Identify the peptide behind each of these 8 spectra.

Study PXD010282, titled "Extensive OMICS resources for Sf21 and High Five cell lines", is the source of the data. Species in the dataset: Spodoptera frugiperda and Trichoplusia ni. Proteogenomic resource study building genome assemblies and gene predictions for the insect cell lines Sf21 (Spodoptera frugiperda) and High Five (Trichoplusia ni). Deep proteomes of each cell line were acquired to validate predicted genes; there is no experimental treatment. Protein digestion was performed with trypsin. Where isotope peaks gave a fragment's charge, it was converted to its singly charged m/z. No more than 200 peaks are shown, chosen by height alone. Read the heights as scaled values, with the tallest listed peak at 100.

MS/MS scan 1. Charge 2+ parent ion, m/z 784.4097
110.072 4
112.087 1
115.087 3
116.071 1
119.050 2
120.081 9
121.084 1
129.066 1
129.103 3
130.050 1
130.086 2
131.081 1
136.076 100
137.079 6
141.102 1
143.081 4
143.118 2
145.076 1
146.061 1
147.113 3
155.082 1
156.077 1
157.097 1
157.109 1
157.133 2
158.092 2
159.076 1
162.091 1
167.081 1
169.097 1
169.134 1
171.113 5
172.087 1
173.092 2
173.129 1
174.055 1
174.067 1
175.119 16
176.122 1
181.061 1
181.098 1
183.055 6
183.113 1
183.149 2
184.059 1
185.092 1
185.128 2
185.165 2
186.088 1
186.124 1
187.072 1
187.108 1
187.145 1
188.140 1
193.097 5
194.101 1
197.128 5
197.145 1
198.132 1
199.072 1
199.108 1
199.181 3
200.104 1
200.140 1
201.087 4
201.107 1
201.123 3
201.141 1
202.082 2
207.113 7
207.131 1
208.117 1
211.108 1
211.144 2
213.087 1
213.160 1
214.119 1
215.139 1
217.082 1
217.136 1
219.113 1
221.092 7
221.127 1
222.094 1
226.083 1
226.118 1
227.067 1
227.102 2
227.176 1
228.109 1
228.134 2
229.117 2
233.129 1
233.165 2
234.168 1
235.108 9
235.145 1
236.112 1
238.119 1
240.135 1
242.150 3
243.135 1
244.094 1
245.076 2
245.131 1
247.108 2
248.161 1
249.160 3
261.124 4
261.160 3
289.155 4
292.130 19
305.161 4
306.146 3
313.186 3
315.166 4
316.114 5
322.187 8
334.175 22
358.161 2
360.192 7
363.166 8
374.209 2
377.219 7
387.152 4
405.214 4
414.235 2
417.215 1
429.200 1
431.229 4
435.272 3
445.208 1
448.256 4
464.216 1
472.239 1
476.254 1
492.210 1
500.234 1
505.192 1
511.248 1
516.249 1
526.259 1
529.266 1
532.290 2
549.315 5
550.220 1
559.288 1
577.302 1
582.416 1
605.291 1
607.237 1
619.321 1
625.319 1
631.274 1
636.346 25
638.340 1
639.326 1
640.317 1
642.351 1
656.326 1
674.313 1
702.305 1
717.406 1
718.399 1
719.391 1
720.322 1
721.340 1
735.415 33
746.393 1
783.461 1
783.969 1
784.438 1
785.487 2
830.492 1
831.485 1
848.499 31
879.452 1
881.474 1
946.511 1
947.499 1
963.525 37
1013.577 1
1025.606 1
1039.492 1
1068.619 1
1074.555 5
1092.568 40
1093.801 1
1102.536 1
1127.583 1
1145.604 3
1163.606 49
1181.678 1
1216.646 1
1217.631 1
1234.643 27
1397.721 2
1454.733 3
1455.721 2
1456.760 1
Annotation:
y1 175.119
y2 322.187
y3 435.272
y4 549.315
y5 636.346
y6 735.415
y7 848.499
y8 963.525
y9 1092.568
y10 1163.606
y11 1234.643
y13 1454.733
b2 171.113
b3 334.175
b4 405.214
b5 476.254
b6 605.291
b7 720.322
y1-H2O 157.109
y1-NH3 158.092
y2-NH3 305.161
y4-NH3 532.290
y5-NH3 619.321
y6-H2O 717.406
y7-H2O 830.492
y9-H2O 1074.555
y10-H2O 1145.604
b7-H2O 702.305
a2 143.118
a4 377.219
a5 448.256
a6 577.302
int(AA-CO) 115.087
int(AA) 143.081
int(VS-H2O) 169.097
int(AE-CO) 173.092
int(IV-CO) 185.165
int(VS) 187.108
int(GY-CO) 193.097
int(NI-CO) 200.140
int(AE) 201.087
int(DI-CO) 201.123
int(SN) 202.082
int(YA-CO) 207.113
int(IV) 213.160
int(ED-CO) 217.082
int(GY) 221.092
int(ED-H2O) 227.067
int(NI) 228.134
int(DI) 229.117
int(IF-CO) 233.165
int(YA) 235.108
int(ED) 245.076
int(IF) 261.160
int(GYA) 292.130
int(YAA) 306.146
int(SNI) 315.166
int(AED) 316.114
int(EDI) 358.161
int(GYAA) 363.166
int(AAED) 387.152
int(IVSN) 414.235
int(AEDI) 429.200
imm. R-NH3 112.087
imm. F 120.081
imm. Y 136.076
imm. F+i 121.084
imm. Y+i 137.079
y1+i 176.122
int(GY-CO)+i 194.101
int(YA-CO)+i 208.117
int(GY)+i 222.094
int(IF-CO)+i 234.168
int(YA)+i 236.112
First choice: LGYAAEDIVSNIFR
Estimated confidence: 99%
Theoretical neutral mass: 1566.8042 Da

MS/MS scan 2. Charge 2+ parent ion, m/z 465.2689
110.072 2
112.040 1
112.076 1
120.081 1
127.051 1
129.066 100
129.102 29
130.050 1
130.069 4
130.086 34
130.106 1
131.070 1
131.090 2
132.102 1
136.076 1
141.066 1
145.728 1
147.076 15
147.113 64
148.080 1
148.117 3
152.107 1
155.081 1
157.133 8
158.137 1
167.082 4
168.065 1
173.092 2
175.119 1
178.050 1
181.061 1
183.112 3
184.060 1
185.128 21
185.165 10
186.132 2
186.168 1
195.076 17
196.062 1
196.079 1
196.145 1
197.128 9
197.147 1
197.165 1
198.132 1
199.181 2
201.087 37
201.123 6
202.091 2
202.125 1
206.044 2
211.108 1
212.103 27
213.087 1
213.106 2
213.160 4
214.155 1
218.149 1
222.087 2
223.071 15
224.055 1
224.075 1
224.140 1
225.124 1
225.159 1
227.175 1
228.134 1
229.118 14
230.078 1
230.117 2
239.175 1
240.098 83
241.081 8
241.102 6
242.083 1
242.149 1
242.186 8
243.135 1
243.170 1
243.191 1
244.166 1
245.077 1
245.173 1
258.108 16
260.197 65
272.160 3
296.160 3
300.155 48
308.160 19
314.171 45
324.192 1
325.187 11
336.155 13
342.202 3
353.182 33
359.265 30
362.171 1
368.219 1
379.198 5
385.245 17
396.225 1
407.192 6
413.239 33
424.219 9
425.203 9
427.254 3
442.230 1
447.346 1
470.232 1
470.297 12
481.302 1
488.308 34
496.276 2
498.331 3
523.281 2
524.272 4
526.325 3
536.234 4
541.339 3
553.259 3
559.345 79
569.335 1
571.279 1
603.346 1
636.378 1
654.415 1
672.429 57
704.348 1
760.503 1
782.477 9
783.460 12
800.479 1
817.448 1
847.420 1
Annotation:
y1 147.113
y2 260.197
y3 359.265
y4 488.308
y5 559.345
y6 672.429
b2 258.108
b4 442.230
y1-H2O 129.102
y1-NH3 130.086
y2-H2O 242.186
y2-NH3 243.170
y4-H2O 470.297
y5-H2O 541.339
y6-H2O 654.415
y7-H2O 782.477
y7-NH3 783.460
b2-H2O 240.098
b2-NH3 241.081
b3-H2O 353.182
b4-H2O 424.219
b4-NH3 425.203
b5-H2O 553.259
int(LA-CO) 157.133
int(AE-CO) 173.092
int(LA) 185.128
int(VI-CO) 185.165
int(AE) 201.087
int(EV-CO) 201.123
int(EV-H2O) 211.108
int(VI) 213.160
int(QL-CO) 214.155
int(EV) 229.118
int(QL) 242.149
int(LAE-H2O) 296.160
int(AEV) 300.155
int(LAE) 314.171
int(EVI-H2O) 324.192
int(EVI) 342.202
int(LAEV) 413.239
y1-NH3+i 131.090
y1+i 148.117
int(LA-CO)+i 158.137
int(LA)+i 186.132
int(VI-CO)+i 186.168
int(AE)+i 202.091
int(EV-CO)+i 202.125
b2-H2O+i 241.102
b2-NH3+i 242.083
y2-H2O+i 243.191
First choice: EQLAEVIK
Estimated confidence: 99%
Theoretical neutral mass: 928.5229 Da

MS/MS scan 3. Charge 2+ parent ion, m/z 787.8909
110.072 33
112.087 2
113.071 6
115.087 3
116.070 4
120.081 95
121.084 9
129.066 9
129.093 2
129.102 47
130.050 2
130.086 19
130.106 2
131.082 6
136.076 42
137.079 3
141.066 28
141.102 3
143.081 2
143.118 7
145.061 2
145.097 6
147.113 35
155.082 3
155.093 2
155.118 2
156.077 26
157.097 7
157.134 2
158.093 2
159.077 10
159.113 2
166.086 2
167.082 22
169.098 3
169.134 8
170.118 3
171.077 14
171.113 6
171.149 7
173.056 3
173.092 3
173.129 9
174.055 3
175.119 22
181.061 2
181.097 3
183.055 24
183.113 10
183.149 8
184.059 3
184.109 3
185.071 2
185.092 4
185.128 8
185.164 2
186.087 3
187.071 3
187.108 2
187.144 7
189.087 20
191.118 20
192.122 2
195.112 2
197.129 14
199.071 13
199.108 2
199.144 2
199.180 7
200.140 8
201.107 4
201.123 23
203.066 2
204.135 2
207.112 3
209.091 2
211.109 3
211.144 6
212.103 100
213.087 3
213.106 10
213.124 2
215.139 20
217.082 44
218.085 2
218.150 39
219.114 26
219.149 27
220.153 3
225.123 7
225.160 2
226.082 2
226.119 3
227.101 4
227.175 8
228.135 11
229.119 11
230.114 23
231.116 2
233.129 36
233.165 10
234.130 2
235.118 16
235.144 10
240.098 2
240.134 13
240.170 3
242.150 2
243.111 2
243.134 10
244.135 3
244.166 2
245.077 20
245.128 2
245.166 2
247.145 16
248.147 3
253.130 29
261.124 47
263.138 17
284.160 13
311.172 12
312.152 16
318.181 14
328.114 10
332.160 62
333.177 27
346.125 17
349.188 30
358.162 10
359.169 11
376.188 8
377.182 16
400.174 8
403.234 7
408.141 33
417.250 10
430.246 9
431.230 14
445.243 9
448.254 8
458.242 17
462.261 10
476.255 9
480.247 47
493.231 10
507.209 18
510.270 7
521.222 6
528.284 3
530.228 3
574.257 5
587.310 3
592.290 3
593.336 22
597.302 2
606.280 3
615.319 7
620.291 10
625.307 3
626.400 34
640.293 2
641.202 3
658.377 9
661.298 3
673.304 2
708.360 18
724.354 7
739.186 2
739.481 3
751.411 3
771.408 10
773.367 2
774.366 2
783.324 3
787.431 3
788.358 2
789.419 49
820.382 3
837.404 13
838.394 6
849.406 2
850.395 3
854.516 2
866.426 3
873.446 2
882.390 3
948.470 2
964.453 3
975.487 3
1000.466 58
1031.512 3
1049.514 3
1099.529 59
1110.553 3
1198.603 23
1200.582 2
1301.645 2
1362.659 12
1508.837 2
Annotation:
y1 147.113
y2 218.150
y3 333.177
y4 480.247
y5 593.336
y6 708.360
y7 837.404
y8 1000.466
y9 1099.529
y10 1198.603
b2 159.077
b3 230.114
b4 377.182
b5 476.255
y1-H2O 129.102
y1-NH3 130.086
y2-H2O 200.140
y2-NH3 201.123
y7-NH3 820.382
b2-H2O 141.066
b3-H2O 212.103
b4-H2O 359.169
b5-H2O 458.242
b9-H2O 964.453
a2 131.082
a4 349.188
a5 448.254
int(AFV) 318.181
int(EDI) 358.162
int(DIF) 376.188
int(YED) 408.141
int(AFVV) 417.250
int(VYED) 507.209
int(YEDI) 521.222
imm. F 120.081
imm. Y 136.076
imm. F+i 121.084
y1-H2O+i 130.106
imm. Y+i 137.079
b3-H2O+i 213.106
b3+i 231.116
First choice: GTAFVVYEDIFDAK
Estimated confidence: 99%
Theoretical neutral mass: 1573.7664 Da

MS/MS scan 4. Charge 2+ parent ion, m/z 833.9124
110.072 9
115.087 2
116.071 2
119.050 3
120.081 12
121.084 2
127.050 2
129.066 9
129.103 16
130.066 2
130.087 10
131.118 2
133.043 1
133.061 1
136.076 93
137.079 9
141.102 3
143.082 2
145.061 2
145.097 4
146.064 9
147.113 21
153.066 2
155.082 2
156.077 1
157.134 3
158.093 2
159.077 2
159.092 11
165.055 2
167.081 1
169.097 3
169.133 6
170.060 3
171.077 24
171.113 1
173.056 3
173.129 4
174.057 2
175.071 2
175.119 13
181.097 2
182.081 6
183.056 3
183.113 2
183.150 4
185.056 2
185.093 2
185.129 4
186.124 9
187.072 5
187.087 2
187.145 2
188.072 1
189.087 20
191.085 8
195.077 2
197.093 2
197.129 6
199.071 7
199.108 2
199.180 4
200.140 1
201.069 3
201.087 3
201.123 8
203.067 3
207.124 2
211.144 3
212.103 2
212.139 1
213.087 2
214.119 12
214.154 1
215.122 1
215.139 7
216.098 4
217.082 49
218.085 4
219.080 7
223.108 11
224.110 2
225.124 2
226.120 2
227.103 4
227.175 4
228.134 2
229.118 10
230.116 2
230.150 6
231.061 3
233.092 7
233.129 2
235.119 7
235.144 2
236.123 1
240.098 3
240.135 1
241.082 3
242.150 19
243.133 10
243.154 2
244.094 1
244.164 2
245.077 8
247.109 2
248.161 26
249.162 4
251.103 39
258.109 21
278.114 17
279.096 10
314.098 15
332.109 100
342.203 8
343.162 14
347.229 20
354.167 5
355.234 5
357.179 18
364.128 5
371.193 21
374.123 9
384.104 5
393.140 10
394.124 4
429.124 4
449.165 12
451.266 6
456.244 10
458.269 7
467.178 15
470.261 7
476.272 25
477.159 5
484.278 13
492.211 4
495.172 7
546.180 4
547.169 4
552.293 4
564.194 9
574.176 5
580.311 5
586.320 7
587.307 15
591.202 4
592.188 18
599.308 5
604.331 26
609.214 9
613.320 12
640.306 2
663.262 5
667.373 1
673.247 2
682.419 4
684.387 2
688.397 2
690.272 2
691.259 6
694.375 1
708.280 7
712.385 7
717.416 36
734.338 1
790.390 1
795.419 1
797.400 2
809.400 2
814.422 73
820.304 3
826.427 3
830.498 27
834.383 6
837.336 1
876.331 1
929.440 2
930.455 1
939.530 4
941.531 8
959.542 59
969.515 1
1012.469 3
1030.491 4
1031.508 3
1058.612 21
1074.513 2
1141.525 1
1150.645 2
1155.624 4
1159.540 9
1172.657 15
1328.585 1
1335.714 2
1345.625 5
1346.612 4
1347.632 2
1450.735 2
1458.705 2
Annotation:
y1 147.113
y2 248.161
y3 347.229
y4 476.272
y5 604.331
y6 717.416
y7 830.498
y8 959.542
y9 1058.612
y10 1172.657
y11 1335.714
y12 1450.735
b2 217.082
b3 332.109
b4 495.172
b5 609.214
b6 708.280
y1-H2O 129.103
y1-NH3 130.087
y2-H2O 230.150
y5-H2O 586.320
y5-NH3 587.307
y8-H2O 941.531
y10-NH3 1155.624
b2-H2O 199.071
b3-H2O 314.098
b4-H2O 477.159
b5-H2O 591.202
b5-NH3 592.188
b6-H2O 690.272
b6-NH3 691.259
b7-NH3 820.304
a2 189.087
a4 467.178
int(VT-CO) 173.129
int(VT-H2O) 183.113
int(NV-CO) 186.124
int(II-CO) 199.180
int(VT) 201.123
int(DD-CO) 203.067
int(NV) 214.119
int(IQ-CO) 214.154
int(EI-CO) 215.139
int(EI-H2O) 225.124
int(II) 227.175
int(VE) 229.118
int(QE-CO) 230.116
int(DD) 231.061
int(QE-H2O) 240.098
int(IQ) 242.150
int(EI) 243.133
int(DY-CO) 251.103
int(QE) 258.109
int(YN) 278.114
int(DY) 279.096
int(VEI) 342.203
int(NVE) 343.162
int(IIQ) 355.234
int(QEV) 357.179
int(IQE) 371.193
int(DYN) 393.140
int(DDY) 394.124
int(NVEI) 456.244
int(IQEV) 470.261
int(EIIQ) 484.278
int(DYNV) 492.211
imm. Y 136.076
imm. Y+i 137.079
int(NV)+i 215.122
b2+i 218.085
int(IQ)+i 243.154
y2+i 249.162
First choice: TDDYNVEIIQEVTK
Estimated confidence: 99%
Theoretical neutral mass: 1665.8097 Da

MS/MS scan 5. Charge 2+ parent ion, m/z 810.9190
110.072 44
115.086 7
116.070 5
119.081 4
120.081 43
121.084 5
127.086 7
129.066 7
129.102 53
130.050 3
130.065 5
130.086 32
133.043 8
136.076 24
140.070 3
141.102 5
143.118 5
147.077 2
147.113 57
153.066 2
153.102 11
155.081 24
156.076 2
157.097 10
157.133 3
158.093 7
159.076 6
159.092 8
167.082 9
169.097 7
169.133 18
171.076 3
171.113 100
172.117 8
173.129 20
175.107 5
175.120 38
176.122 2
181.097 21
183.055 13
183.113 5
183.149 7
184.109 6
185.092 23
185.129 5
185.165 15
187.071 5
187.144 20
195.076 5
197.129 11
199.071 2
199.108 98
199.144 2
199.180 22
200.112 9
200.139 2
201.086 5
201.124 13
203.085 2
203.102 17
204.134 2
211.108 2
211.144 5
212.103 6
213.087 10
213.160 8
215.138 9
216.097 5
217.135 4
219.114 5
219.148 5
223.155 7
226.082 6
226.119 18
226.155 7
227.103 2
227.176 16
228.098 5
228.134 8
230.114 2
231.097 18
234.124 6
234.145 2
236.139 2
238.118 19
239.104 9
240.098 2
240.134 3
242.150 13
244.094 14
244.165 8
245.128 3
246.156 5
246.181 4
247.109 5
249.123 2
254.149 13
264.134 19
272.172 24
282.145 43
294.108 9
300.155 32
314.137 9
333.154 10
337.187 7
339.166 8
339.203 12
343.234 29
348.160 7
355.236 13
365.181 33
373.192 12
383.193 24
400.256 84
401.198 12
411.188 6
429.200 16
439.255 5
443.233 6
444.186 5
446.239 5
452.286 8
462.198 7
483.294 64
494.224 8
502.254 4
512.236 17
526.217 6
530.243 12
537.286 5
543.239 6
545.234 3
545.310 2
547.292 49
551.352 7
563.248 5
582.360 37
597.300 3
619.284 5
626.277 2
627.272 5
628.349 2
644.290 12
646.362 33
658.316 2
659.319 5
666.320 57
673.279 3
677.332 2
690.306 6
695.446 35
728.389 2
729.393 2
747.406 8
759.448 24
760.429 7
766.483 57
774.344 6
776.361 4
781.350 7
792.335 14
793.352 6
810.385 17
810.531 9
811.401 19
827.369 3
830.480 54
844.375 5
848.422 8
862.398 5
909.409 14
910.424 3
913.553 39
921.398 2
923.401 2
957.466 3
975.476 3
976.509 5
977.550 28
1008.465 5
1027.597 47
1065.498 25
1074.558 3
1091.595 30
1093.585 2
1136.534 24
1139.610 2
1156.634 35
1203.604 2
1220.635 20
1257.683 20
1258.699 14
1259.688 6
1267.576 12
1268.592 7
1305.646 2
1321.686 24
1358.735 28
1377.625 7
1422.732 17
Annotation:
y1 147.113
y2 246.181
y3 343.234
y4 400.256
y5 547.292
y6 646.362
y7 759.448
y8 830.480
y9 977.550
y10 1091.595
y11 1220.635
y12 1321.686
y13 1422.732
b2 199.108
b3 300.155
b5 530.243
b6 644.290
b8 862.398
b9 975.476
y1-H2O 129.102
y1-NH3 130.086
y5-CH4SO 483.294
y6-CH4SO 582.360
y7-CH4SO 695.446
y8-CH4SO 766.483
y9-CH4SO 913.553
y10-CH4SO 1027.597
y11-CH4SO 1156.634
y11-NH3 1203.604
y12-CH4SO 1257.683
y13-CH4SO 1358.735
b2-H2O 181.097
b3-H2O 282.145
b4-H2O 383.193
b5-H2O 512.236
b6-H2O 626.277
b9-H2O 957.466
a2 171.113
a5 502.254
int(GPV) 254.149
int(NFA) 333.154
int(PTTE) 429.200
int(NFAL) 446.239
int(ENFA) 462.198
int(PTTEN) 543.239
int(PTTENF) 690.306
imm. F 120.081
imm. F+i 121.084
a2+i 172.117
b2+i 200.112
First choice: TPTTENFALVM(+15.99)GPVK
Estimated confidence: 99%
Theoretical neutral mass: 1619.8229 Da

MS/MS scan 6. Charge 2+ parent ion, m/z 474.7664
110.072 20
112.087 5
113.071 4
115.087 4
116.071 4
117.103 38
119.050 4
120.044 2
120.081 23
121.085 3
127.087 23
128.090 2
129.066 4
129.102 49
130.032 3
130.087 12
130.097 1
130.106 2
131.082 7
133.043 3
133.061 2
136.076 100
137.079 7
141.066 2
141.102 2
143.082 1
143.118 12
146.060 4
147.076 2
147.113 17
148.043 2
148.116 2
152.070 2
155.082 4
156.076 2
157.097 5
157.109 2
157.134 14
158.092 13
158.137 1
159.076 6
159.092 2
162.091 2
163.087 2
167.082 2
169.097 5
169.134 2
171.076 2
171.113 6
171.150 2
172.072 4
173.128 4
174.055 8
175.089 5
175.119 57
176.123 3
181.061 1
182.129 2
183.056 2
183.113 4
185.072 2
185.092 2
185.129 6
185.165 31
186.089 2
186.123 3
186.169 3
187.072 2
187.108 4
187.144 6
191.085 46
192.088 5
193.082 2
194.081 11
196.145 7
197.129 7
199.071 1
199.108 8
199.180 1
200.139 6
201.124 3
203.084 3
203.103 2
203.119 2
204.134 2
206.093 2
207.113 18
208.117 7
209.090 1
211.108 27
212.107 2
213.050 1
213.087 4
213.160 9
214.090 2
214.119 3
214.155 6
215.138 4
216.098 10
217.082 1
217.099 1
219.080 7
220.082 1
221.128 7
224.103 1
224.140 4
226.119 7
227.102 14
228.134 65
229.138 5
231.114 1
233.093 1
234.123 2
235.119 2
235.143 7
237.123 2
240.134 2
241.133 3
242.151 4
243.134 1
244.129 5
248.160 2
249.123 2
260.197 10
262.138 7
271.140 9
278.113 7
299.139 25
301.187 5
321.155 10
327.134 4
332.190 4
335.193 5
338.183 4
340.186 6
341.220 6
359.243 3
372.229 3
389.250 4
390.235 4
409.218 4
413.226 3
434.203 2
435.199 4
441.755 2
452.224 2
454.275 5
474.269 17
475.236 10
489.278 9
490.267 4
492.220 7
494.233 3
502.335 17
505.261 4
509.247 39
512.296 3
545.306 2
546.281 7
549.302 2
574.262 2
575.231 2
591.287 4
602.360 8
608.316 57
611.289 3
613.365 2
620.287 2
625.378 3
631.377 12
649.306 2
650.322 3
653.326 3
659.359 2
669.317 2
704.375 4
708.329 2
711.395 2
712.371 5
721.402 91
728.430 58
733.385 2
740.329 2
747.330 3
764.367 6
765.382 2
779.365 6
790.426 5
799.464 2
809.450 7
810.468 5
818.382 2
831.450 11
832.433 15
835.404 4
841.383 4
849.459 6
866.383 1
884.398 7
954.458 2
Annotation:
y1 175.119
y2 338.183
y3 452.224
y4 509.247
y5 608.316
y6 721.402
y7 849.459
b2 228.134
b3 341.220
y1-H2O 157.109
y1-NH3 158.092
y2-NH3 321.155
y3-NH3 435.199
y4-NH3 492.220
y5-NH3 591.287
y6-NH3 704.375
y7-NH3 832.433
b2-NH3 211.108
a2 200.139
int(VGN) 271.140
int(VGNY) 434.203
imm. R-NH3 112.087
imm. Y 136.076
imm. Y+i 137.079
y1+i 176.123
b2+i 229.138
First choice: VQIVGNYR
Estimated confidence: 99%
Theoretical neutral mass: 947.5189 Da

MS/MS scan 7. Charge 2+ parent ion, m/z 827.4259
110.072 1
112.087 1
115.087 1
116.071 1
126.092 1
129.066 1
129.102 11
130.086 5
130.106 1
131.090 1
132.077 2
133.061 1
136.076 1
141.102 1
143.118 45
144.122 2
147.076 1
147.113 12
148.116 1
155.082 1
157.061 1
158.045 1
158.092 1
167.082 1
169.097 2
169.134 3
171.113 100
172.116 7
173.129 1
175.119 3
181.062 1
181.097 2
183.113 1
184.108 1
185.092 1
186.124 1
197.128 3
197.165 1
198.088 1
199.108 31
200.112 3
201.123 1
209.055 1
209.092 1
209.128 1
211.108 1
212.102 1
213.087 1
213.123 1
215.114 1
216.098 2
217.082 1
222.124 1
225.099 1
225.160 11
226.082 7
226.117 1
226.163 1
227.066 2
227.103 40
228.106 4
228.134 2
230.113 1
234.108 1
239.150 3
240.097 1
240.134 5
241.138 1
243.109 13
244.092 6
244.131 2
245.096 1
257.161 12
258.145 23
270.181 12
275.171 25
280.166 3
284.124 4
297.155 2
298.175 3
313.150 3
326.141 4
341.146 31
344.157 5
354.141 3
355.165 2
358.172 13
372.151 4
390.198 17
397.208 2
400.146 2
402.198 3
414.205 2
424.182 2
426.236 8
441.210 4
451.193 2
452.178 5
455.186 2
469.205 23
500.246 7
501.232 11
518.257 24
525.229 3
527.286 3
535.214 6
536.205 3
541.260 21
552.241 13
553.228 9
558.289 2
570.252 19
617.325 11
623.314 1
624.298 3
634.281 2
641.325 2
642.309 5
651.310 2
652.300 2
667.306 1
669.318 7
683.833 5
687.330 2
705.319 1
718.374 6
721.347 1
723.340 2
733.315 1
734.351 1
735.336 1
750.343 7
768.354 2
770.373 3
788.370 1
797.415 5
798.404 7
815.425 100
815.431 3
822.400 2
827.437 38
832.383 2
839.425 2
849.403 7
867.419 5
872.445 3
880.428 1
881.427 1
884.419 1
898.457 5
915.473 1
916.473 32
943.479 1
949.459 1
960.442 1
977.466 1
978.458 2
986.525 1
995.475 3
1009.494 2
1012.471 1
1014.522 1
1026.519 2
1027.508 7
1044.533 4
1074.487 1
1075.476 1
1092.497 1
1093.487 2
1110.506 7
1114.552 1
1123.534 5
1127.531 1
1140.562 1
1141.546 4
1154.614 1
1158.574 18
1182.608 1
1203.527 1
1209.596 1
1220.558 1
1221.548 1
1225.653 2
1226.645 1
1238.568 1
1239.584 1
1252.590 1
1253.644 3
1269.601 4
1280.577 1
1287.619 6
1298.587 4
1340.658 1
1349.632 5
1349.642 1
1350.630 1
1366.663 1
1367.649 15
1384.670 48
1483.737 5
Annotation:
y1 147.113
y2 275.171
y3 390.198
y4 518.257
y5 617.325
y6 718.374
y7 815.425
y8 916.473
y9 1044.533
y10 1158.574
y11 1287.619
y12 1384.670
y13 1483.737
b2 171.113
b3 270.181
b8 839.425
y1-H2O 129.102
y1-NH3 130.086
y2-H2O 257.161
y2-NH3 258.145
y4-H2O 500.246
y4-NH3 501.232
y7-H2O 797.415
y7-NH3 798.404
y8-H2O 898.457
y9-H2O 1026.519
y9-NH3 1027.508
y10-H2O 1140.562
y10-NH3 1141.546
y11-H2O 1269.601
y12-H2O 1366.663
y12-NH3 1367.649
y12-H2O²⁺ 683.833
b7-NH3 721.347
b8-NH3 822.400
a2 143.118
int(VP-CO) 169.134
int(TV-CO) 173.129
int(TP-H2O) 181.097
int(TV-H2O) 183.113
int(VP) 197.128
int(TP) 199.108
int(TV) 201.123
int(PE-H2O) 209.092
int(QT-H2O) 212.102
int(NQ-CO) 215.114
int(EN-CO) 216.098
int(EN-H2O) 226.082
int(PE) 227.103
int(VQ) 228.134
int(QT) 230.113
int(NQ) 243.109
int(EN) 244.092
int(PTV-H2O) 280.166
int(PTV) 298.175
int(PEN) 341.146
int(NQT) 344.157
int(ENQ-H2O) 354.141
int(ENQ) 372.151
int(PTVQ) 426.236
int(NQTP) 441.210
int(PENQ) 469.205
int(PTVQD) 541.260
int(PENQT) 570.252
int(PENQTP) 667.306
int(PTVQDQ) 669.318
y1-H2O+i 130.106
y1-NH3+i 131.090
a2+i 144.122
y1+i 148.116
b2+i 172.116
int(TP)+i 200.112
int(PE)+i 228.106
int(EN)+i 245.096
First choice: AVVPENQTPTVQDQK
Estimated confidence: 99%
Theoretical neutral mass: 1652.8370 Da
Protein: Protein sly1 homolog (LOC118282112, A0A2H1W8W1)

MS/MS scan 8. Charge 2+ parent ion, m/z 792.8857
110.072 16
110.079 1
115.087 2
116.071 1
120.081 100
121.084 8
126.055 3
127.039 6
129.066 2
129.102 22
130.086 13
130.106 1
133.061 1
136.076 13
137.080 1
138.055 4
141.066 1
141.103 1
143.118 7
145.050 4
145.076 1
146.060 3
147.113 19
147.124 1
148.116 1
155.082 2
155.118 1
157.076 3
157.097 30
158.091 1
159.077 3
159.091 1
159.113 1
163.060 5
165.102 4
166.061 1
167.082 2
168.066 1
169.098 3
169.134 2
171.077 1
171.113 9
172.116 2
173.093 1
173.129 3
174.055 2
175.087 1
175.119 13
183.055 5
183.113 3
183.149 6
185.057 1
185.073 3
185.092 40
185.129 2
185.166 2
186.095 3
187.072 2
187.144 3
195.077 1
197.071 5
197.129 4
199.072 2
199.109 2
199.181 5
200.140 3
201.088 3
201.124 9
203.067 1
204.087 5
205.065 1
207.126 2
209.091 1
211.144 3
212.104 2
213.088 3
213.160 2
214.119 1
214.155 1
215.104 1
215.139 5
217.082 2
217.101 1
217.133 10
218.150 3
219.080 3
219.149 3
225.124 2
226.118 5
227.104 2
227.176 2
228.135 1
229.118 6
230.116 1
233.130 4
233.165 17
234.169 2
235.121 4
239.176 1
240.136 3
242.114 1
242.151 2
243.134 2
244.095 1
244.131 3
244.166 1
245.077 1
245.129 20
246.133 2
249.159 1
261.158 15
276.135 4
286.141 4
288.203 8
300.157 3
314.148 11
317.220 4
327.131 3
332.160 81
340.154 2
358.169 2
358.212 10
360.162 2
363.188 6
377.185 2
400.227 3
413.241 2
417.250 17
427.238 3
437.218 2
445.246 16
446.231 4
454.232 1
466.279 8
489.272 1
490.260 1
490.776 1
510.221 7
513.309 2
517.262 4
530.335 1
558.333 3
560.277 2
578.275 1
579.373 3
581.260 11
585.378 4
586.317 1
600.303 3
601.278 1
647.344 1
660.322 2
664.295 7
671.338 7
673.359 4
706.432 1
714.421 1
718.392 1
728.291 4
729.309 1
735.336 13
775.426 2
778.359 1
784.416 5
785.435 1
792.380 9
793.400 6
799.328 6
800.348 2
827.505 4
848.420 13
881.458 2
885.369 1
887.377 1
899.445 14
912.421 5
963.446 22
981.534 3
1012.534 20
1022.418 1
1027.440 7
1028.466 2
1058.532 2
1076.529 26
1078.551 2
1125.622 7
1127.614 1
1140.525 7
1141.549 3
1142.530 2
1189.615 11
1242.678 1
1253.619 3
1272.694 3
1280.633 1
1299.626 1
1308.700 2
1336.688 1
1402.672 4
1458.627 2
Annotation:
y1 147.113
y3 363.188
y4 510.221
y5 581.260
y6 728.291
y7 799.328
y8 912.421
y9 1027.440
y10 1140.525
y11 1253.619
b2 185.092
b3 332.160
b4 445.246
b5 558.333
b6 673.359
y1-H2O 129.102
y1-NH3 130.086
y5-CH4SO 517.262
y6-CH4SO 664.295
y7-CH4SO 735.336
y8-CH4SO 848.420
y9-CH4SO 963.446
y10-CH4SO 1076.529
y11-CH4SO 1189.615
y12-CH4SO 1336.688
b2-H2O 167.082
b3-H2O 314.148
b4-H2O 427.238
a2 157.097
a4 417.250
a5 530.335
int(LA) 185.129
int(SE-H2O) 199.072
int(II-CO) 199.181
int(ID-CO) 201.124
int(SE) 217.082
int(PF-CO) 217.133
int(AM(+15.99)) 219.080
int(II) 227.176
int(ID) 229.118
int(FI-CO) 233.165
int(PF) 245.129
int(FI) 261.158
int(DLA) 300.157
int(PFI) 358.212
int(IDLA) 413.241
int(FIID) 489.272
imm. F 120.081
imm. F+i 121.084
y1-H2O+i 130.106
y1+i 148.116
b2+i 186.095
int(FI-CO)+i 234.169
int(PF)+i 246.133
First choice: SPFIIDLAM(+15.99)AM(+15.99)SEK
Estimated confidence: 99%
Theoretical neutral mass: 1583.7575 Da